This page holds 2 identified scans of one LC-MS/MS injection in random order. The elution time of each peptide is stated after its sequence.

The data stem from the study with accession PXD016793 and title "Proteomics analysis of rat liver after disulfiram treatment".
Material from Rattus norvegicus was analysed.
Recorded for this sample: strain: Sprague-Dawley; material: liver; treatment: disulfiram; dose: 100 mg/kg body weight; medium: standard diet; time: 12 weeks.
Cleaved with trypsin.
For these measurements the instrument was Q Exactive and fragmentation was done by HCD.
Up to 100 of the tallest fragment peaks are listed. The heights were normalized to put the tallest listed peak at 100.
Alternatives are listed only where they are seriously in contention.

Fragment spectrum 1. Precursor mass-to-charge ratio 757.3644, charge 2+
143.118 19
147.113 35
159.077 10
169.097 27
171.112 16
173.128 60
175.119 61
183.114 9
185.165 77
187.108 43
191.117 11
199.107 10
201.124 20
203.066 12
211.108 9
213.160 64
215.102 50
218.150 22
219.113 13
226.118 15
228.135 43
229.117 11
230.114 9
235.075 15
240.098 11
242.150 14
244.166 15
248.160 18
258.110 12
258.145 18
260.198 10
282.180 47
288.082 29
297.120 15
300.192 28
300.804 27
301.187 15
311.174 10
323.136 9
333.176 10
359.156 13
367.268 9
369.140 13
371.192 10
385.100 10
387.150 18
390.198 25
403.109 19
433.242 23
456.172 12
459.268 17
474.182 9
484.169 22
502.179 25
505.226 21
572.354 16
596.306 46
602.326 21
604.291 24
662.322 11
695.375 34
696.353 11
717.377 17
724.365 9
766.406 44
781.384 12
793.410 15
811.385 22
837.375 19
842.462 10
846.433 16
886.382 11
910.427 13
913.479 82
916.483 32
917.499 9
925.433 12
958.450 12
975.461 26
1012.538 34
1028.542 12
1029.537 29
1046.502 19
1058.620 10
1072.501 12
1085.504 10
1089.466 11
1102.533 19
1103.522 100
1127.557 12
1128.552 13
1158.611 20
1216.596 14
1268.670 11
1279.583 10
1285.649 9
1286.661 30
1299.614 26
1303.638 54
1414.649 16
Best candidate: VDGN[Deamidated]DVFAVYNATK [almost certain, 98%]
Identified fragments: 913.479 -> y(8)+, 215.102 -> b(2)+, 596.306 -> y(5)+, 766.406 -> y(7)+, 187.108 -> a(2)+, 147.113 -> y(1)+, 695.375 -> y(6)+, 1012.538 -> y(9)+, 288.082 -> int DGN[Deamidated], 1299.614 -> y(12)+, 502.179 -> b(5)+, 433.242 -> y(4)+, 484.169 -> b(5)-H2O+, 403.109 -> int DGN[Deamidated]D, 387.150 -> b(4)+, 248.160 -> y(2)+, 1414.649 -> y(13)+, 301.187 -> y(3)-H2O+, 359.156 -> a(4)+, 369.140 -> b(4)-H2O+, 1128.552 -> y(10)+ iso1, 1127.557 -> y(10)+, 474.182 -> a(5)+
Recorded at 96.3 min

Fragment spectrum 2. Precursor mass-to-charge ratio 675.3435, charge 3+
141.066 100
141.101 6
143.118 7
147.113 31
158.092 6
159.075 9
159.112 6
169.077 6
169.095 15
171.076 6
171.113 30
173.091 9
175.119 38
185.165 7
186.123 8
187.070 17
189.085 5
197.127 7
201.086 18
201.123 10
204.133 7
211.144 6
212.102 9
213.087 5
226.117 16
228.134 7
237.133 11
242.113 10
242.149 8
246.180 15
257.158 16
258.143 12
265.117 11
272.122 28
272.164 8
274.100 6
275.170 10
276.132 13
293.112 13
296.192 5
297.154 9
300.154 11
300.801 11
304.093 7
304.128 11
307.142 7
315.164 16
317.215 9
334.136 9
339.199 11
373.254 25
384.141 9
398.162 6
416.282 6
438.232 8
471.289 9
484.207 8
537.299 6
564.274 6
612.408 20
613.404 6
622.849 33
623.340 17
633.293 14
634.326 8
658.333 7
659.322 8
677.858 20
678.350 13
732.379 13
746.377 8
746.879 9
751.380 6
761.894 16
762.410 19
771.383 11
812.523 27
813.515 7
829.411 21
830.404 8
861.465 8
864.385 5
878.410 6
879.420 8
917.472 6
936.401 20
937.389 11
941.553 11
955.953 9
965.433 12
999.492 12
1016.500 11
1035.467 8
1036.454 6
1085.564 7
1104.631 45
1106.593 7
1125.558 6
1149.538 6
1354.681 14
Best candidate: LGQ[Deamidated]SDPAPLQHQVDVYQK [highly likely, 95%]
Identified fragments: 147.113 -> y(1)+, 171.113 -> b(2)+, 677.858 -> y(11)++, 257.158 -> y(2)-H2O+, 761.894 -> y(13)++, 1354.681 -> b(13)-H2O+, 258.143 -> y(2)-NH3+, 999.492 -> y(8)-NH3+, 1016.500 -> y(8)+, 300.154 -> b(3)+, 275.170 -> y(2)+, 955.953 -> y(17)++, 272.164 -> a(3)+, 438.232 -> y(3)+, 634.326 -> y(5)-H2O+, 484.207 -> b(5)-H2O+, 143.118 -> a(2)+, 751.380 -> y(6)+, 537.299 -> y(4)+, 564.274 -> b(11)-H2O++
Recorded at 76.6 min